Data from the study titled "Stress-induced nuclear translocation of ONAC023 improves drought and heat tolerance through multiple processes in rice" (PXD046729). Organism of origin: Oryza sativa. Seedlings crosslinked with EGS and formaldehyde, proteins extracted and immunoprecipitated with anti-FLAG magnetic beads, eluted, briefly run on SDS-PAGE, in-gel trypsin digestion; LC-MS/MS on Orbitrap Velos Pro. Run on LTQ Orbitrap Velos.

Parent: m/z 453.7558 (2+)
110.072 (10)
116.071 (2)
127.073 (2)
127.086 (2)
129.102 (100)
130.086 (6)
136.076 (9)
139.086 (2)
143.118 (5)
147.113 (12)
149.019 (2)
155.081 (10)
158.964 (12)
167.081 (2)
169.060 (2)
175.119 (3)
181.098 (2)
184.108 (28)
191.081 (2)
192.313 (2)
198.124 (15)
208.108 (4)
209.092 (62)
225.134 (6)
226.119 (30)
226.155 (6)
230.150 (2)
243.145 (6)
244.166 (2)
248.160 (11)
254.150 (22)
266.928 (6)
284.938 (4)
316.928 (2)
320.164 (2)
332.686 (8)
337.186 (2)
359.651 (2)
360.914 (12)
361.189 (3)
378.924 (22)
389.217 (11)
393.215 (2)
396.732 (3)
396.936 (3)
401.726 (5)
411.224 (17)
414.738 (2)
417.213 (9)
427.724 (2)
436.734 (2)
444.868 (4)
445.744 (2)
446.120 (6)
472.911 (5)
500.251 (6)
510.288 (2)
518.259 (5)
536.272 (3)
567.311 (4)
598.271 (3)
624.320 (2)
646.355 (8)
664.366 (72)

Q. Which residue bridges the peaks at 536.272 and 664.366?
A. Between the peaks lies a gap of 128.094, matching lysine (K), for which the residue mass is 128.095.

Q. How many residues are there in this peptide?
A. Residue count: 7.

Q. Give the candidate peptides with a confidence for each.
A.
* ELKM[+15.9949]ELK [0.99]

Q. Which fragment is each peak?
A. [(147.11, "y(1)"), (536.27, "y(4)"), (664.37, "y(5)"), (332.69, "y(5) 2+"), (518.26, "b(4)"), (129.10, "y(1)-H2O"), (130.09, "y(1)-NH3"), (646.36, "y(5)-H2O"), (500.25, "b(4)-H2O"), (389.22, "internal-LKM[+15.9949]")]

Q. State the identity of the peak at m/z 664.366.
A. The ion at m/z 664.366 is y(5), corresponding to the last 5 residues (KMELK), charge 1+.

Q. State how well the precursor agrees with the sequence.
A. The calculated value is m/z 453.7519, and the resulting error is +8.6 ppm.

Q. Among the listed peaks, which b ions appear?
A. b4.